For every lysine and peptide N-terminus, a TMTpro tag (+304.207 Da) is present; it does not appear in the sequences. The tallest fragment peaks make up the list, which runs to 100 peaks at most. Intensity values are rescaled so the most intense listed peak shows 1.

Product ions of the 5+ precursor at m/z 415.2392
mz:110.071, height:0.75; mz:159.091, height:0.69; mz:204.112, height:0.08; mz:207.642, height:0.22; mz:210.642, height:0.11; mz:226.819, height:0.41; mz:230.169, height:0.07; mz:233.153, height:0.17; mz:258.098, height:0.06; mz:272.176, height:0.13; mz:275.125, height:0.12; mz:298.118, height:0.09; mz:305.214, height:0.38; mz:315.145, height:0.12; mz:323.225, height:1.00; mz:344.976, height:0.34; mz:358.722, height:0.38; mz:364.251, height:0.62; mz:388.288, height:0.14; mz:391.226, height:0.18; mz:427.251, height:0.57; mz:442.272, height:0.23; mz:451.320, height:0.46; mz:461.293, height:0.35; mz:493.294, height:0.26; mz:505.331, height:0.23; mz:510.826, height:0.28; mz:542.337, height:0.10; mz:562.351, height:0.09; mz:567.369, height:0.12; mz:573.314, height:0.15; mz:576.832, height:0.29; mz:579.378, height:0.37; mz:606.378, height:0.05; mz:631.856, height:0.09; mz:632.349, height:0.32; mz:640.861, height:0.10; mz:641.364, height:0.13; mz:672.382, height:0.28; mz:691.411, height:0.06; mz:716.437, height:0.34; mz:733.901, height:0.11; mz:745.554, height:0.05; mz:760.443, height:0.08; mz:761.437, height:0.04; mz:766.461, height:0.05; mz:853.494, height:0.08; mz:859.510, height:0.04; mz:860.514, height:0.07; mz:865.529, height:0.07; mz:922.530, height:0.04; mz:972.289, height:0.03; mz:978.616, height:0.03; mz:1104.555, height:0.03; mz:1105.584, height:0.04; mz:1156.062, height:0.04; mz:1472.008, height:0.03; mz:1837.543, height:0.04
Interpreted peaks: Imm-H (110.07), Imm-W (159.09), internal HH (275.13), tag ion (305.21), internal WQ (315.15), y3^2+ (358.72), y4^2+ (427.25), y1 (451.32), b2 (493.29), y2-NH3 (562.35), y6^2+ (576.83), y2 (579.38), b3 (606.38), y7-NH3^2+ (632.35), y7^2+ (640.86), y7^2+ isotope (641.36), y3 (716.44), y8^2+ (733.90), y4 (853.49)
Putative peptide: TSIWQWIHHQK
Match probability: 0.99
Calculated monoisotopic mass: 2071.1613 Da
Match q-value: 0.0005
Precursor neutral mass: 2071.160 Da

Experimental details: For digestion, trypsin was used. The data come from Orbitrap Fusion Lumos.